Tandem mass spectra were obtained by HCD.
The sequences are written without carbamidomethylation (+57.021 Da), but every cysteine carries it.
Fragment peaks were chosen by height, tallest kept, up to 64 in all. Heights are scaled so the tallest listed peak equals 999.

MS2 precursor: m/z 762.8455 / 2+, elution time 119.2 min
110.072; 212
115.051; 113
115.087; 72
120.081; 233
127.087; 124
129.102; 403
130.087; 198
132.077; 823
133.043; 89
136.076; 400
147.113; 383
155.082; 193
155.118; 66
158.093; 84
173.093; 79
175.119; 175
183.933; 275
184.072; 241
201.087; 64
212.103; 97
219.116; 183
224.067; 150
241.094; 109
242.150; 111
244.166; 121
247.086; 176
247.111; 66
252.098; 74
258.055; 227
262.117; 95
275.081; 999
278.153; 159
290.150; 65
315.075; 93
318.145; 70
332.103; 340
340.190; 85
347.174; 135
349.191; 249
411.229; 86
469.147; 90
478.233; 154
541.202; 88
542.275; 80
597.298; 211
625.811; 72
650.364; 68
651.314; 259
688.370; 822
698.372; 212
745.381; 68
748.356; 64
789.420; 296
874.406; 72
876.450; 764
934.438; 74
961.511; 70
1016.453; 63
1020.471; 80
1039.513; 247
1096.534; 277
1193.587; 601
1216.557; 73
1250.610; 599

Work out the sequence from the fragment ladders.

The precursor ion at m/z 762.8455 carries charge 2+, so its neutral mass is 1523.676 Da.

From a start of water plus a proton (19.018), the y ions read from the C-terminal end:
y1 147.113: +128.095 = K
y2 278.153: +131.040 = M
y3 349.191: +71.038 = A
y4 478.233: +129.042 = E
y6 688.370: +210.137 = a gap that could be L/I + P
y7 789.420: +101.050 = T
y8 876.450: +87.030 = S
y9 1039.513: +163.063 = Y
y10 1096.534: +57.021 = G
y11 1193.587: +97.053 = P
y12 1250.610: +57.023 = G
Gap between the last y ion and the whole peptide (MH+): 274.07 = a gap that could be C(+57.02) + N

Stepping through the b ions from the N-terminus, beginning from a proton (1.007):
b2 275.081: +274.074 = a gap that could be C(+57.02) + N
b3 332.103: +57.022 = G

Together the steps give [274.074 Da]GPGYST[210.137 Da]EAMK, with each open stretch written as its mass.

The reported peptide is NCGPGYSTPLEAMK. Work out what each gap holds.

274.074: NC[Carbamidomethyl], 274.074 by calculation
210.137: PL, 210.137 by calculation
The peptide's calculated mass is 1523.675 Da.

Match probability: 99%
Peak annotations:
275.081,b2
688.370,y6
876.450,y8
1193.587,y11
1250.610,y12
129.102,y1-H2O
136.076,imm. Y
147.113,y1
332.103,b3
789.420,y7
1096.534,y10
349.191,y3
1039.513,y9
258.055,b2-NH3
597.298,y11(2+)
130.087,y1-NH3
155.082,int(GP)
247.086,a2
278.153,y2
478.233,y4
127.087,int(GP-CO)
212.103,int(GPG)
315.075,b3-NH3
469.147,b5-NH3
133.043,imm. C(cam)
173.093,int(EA-CO)
625.811,y12(2+)
318.145,int(PGY)
201.087,int(EA)